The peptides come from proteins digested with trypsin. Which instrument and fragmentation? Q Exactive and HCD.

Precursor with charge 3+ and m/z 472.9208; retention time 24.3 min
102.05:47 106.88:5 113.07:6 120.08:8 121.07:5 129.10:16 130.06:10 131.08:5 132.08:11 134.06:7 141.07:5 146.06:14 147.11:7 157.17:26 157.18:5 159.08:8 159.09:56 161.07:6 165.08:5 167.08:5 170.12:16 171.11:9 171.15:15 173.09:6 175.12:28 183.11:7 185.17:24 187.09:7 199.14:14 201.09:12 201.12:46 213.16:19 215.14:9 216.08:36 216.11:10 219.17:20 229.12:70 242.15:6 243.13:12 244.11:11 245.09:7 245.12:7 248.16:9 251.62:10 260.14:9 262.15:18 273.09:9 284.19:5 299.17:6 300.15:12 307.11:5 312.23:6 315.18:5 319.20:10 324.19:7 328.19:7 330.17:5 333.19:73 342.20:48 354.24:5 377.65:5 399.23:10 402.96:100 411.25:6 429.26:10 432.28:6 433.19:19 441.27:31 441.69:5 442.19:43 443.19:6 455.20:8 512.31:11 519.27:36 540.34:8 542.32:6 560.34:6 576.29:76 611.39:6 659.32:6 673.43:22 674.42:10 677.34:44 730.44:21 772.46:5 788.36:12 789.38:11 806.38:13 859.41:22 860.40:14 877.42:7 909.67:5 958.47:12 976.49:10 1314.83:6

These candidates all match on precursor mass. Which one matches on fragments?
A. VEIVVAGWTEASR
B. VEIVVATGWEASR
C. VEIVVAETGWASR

Answer: C (VEIVVAETGWASR). The b and y ions that match come to 10 for A, 10 for B and 14 for C.

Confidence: 99%
Fragment matches:
ion	m/z
y5+	576.29
y3+	333.19
b2+	229.12
W immonium	159.09
b3+	342.20
E immonium	102.05
a2+	201.12
y6+	677.34
y4+	519.27
b4+	441.27
y1+	175.12
IV-CO internal	185.17
y8-H2O+	859.41
IV internal	213.16
y2+	262.15
VV-CO internal	171.15
VV internal	199.14
y7+	806.38
EI internal	243.13
VAE internal	300.15
y9-H2O+	958.47
AE internal	201.09
GW internal	244.11
y4-NH3++	251.62
y9+	976.49
VVAE internal	399.23
GW-CO internal	216.11
EI-CO internal	215.14
y4++	260.14
VA internal	171.11
b5+	540.34
TG internal	159.08
y8+	877.42
y2-NH3+	245.12
b3-H2O+	324.19
AE-CO internal	173.09
IVV internal	312.23
y6-H2O+	659.32
y6-H2O++	330.17
y3-H2O+	315.18
TG-CO internal	131.08
TG-H2O internal	141.07